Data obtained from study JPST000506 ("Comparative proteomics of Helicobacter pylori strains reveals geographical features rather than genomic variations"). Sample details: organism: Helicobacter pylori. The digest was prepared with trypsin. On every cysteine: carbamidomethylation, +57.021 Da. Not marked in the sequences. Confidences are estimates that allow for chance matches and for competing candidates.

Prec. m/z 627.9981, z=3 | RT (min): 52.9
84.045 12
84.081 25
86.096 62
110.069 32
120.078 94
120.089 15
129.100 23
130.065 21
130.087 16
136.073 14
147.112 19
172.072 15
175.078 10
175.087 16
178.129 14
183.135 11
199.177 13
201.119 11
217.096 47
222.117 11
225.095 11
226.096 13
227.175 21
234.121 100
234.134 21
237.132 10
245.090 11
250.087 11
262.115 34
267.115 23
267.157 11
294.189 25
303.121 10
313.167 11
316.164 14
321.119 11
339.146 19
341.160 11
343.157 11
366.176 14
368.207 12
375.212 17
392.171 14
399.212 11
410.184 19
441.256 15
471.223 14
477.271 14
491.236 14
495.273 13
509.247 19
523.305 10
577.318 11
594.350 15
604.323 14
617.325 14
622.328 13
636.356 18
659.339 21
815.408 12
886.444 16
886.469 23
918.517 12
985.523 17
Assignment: NFILANSHVAGVSMFFK
How sure: 99%
Lower-ranked matches: none in contention
Formula: C88H132N22O22S
Calculated monoisotopic mass: 1880.9607 Da
Share of listed intensity explained: 53%
Bond coverage: 9 of 16
Neutral mass: 1880.972 Da
Residues whose order the peaks leave open: N1-F2, L4-H8, G11-V12, S13-M14
Fragment matches:
84.045 12 unknown
84.081 25 imm K-NH3
86.096 62 imm L/I
110.069 32 imm H
120.078 94 imm F
120.089 15 unknown
129.100 23 y1-H2O
130.065 21 unknown
130.087 16 y1-NH3
136.073 14 unknown
147.112 19 y1
172.072 15 unknown
175.078 10 unknown
175.087 16 unknown
178.129 14 unknown
183.135 11 unknown
199.177 13 int(IL-CO)
201.119 11 unknown
217.096 47 unknown
222.117 11 unknown
225.095 11 unknown
226.096 13 unknown
227.175 21 int(IL)
234.121 100 a2
234.134 21 unknown
237.132 10 int(HV)
245.090 11 b2-NH3
250.087 11 unknown
262.115 34 b2
267.115 23 unknown
267.157 11 unknown
294.189 25 y2
303.121 10 unknown
313.167 11 unknown
316.164 14 unknown
321.119 11 unknown
339.146 19 int(NSH)
341.160 11 unknown
343.157 11 unknown
366.176 14 unknown
368.207 12 unknown
375.212 17 b3
392.171 14 unknown
399.212 11 y7-H2O^2+
410.184 19 int(ANSH)
441.256 15 y3
471.223 14 unknown
477.271 14 unknown
491.236 14 unknown
495.273 13 unknown
509.247 19 unknown
523.305 10 unknown
577.318 11 unknown
594.350 15 unknown
604.323 14 unknown
617.325 14 unknown
622.328 13 precursor-NH3^3+
636.356 18 unknown
659.339 21 y5
815.408 12 y7
886.444 16 y8
886.469 23 unknown
918.517 12 unknown
985.523 17 y9